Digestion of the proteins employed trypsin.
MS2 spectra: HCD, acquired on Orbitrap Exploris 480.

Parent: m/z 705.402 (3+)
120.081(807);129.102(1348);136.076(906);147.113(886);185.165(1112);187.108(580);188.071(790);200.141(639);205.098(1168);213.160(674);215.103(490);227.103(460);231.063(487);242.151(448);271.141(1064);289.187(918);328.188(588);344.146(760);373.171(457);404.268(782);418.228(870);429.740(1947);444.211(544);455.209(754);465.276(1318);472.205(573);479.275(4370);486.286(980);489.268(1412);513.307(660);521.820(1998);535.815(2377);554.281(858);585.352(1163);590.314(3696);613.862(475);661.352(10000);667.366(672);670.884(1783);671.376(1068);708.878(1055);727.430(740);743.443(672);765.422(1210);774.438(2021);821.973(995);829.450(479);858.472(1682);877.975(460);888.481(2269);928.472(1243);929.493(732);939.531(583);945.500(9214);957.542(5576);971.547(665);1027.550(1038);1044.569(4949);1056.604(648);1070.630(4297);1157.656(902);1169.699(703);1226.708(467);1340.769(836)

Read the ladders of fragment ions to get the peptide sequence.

The precursor, m/z 705.402 with charge state 3+, has neutral mass 2113.184 Da.

y series, read from the C-terminus, beginning at water plus a proton (19.018):
y1 147.113: +128.095 = K
y3 289.187: +142.074 = perhaps A + A
y4 418.228: +129.041 = E
y5 489.268: +71.040 = A
y6 590.314: +101.046 = T
y7 661.352: +71.038 = A
y8 774.438: +113.086 = L/I
y9 888.481: +114.043 = N
y10 945.500: +57.019 = G
y11 1044.569: +99.069 = V
y12 1157.656: +113.087 = L/I
From: last y ion; to: whole peptide (MH+); difference: 956.54 = a stretch of undetermined residues

The b ladder begins at 1.007 (a proton) and is read from the N-terminus:
b(n) 404.268: +403.261 = a stretch of undetermined residues
b(n) 743.443: +339.175 = a stretch of undetermined residues
b(n) 858.472: +115.029 = D
b(n) 957.542: +99.070 = V
b(n) 1070.630: +113.088 = L/I
b(n) 1169.699: +99.069 = V
b(n) 1226.708: +57.009 = G
b(n) 1340.769: +114.061 = N

What the steps support is [403.261][339.175]DVLVGNLATAE[142.074]K; they leave the rest open. L stands for leucine or isoleucine, which have the same mass.

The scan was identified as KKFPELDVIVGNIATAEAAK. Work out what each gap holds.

KKF accounts for the 403.261 gap (calc. 403.258).
PEL accounts for the 339.175 gap (calc. 339.179).
AA accounts for the 142.074 gap (calc. 142.074).
Its calculated mass is 2113.178 Da, and the precursor gives 2113.184.

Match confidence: firm
Peak assignments:
ion	m/z
y7+	661.35
y10+	945.50
b8+	957.54
y11+	1044.57
b8++	479.28
b9+	1070.63
y6+	590.31
b9++	535.82
y9+	888.48
y8+	774.44
b7++	429.74
b12++	670.88
b7+	858.47
y5+	489.27
b2++	129.10
y10-NH3+	928.47
b10++	585.35
int(VI-CO)	185.17
int(VGN)	271.14
y11-NH3+	1027.55
y3+	289.19
y12+	1157.66
y1+	147.11
y4+	418.23
int(PELDV)	554.28
b12+	1340.77
Imm-F	120.08
b3+	404.27
b13++	727.43
y18++	929.49
b10+	1169.70
int(VI)	213.16
int(PELDVI)	667.37
b6+	743.44
y2-H2O+	200.14
int(LDV)	328.19
b8-H2O+	939.53
int(DV-CO)	187.11
int(DV)	215.10
b11++	613.86
b11+	1226.71
int(PE)	227.10
int(ATAE)	373.17